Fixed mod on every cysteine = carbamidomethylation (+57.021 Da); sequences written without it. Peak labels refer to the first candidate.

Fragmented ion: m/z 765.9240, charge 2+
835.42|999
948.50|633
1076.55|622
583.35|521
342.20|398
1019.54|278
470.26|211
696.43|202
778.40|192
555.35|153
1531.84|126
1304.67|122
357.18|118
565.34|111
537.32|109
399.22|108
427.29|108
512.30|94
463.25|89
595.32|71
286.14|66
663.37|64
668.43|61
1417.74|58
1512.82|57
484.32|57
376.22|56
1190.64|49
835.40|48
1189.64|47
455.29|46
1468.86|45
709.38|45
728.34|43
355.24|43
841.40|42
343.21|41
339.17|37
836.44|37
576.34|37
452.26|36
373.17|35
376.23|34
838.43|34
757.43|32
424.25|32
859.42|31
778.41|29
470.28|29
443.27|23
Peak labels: 663.37 -> y5, 778.40 -> y6 +D, 835.42 -> y7 +G, 948.50 -> y8 +L, 1019.54 -> y9 +A, 286.14 -> b3 +VAD, 399.22 -> b4 +I, 512.30 -> b5 +I, 583.35 -> b6 +A, 696.43 -> b7 +L, 565.34 -> b6-H2O, 555.35 -> a6, 668.43 -> a7, 342.20 -> int. DII, 357.18 -> int. ALGD
Potential peptides:
1. VADIIALGDRFGQR (99%)
Monoisotopic mass: 1529.8314 Da
Error: +1.3 ppm
Bonds covered: 7 of 13

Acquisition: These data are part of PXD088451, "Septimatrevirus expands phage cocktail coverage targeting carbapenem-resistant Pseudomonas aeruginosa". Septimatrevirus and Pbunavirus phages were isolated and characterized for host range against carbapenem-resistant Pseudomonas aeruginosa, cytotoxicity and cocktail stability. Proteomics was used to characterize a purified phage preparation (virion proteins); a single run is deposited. The digesting enzyme was trypsin. Acquisition instrument: timsTOF HT.